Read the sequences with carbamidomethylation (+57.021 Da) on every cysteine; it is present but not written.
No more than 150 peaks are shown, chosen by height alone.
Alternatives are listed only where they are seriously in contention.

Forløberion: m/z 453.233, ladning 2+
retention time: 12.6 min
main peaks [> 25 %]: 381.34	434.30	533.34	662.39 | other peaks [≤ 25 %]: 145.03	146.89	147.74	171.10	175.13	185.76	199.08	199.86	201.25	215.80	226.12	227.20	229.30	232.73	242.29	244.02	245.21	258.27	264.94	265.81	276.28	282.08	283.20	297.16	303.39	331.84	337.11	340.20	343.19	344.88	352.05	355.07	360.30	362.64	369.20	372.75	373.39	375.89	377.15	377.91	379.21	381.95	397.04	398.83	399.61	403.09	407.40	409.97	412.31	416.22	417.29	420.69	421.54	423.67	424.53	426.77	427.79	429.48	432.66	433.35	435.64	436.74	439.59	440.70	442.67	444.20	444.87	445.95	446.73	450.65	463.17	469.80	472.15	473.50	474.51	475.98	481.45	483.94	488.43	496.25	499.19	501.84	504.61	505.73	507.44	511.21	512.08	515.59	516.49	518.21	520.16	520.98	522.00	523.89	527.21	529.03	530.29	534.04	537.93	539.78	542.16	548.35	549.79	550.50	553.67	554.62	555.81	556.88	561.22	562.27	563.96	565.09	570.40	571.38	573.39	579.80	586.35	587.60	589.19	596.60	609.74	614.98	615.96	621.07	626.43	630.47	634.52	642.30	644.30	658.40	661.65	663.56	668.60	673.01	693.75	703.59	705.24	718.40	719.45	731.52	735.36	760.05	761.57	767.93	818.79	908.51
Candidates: {"SGVEVGTEK": "99%"}
PTMs: none | Intensity explained: 46% | Cleavages seen: 6 of 8 | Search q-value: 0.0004 | Observed mass: 904.451 Da
Peak labels: y(6) at 662.39 | y(4) at 434.30 | y(5) at 533.34 | y(7)^2+ at 381.34 | y(7) at 761.57 | prec-H2O^2+ at 444.20 | b(4)-H2O at 355.07 | y(4)-H2O at 416.22 | b(5) at 472.15 | b(4) at 373.39 | b(3) at 244.02 | y(6) M+1 at 663.56 | y(2) at 276.28 | b(2) at 145.03 | b(3)-H2O at 226.12 | y(3) at 377.15

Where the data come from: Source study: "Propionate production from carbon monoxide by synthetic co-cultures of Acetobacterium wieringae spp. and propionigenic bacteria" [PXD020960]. Organisms in this study: Acetobacterium wieringae and Anaerotignum neopropionicum DSM 3847. Sample conditions: strain: Acetobacterium wieringae strain JM + Anaerotignum neopropionicum DSM 3847; material: cell pellet; treatment: carbon monoxide with 20 mM acetate; medium: basal medium with 1 mM formate, 0.1 g/L yeast extract, 20 mM acetate, CO/N2/CO2 (50:30:20) headspace; time: day 15; extract: SDS lysate, in-gel trypsin digest; fraction: gel slice 1. enzyme=trypsin. The spectra come from LTQ Orbitrap, and fragmentation was by CID. Fragment masses are of low resolution, good to about 0.5 m/z.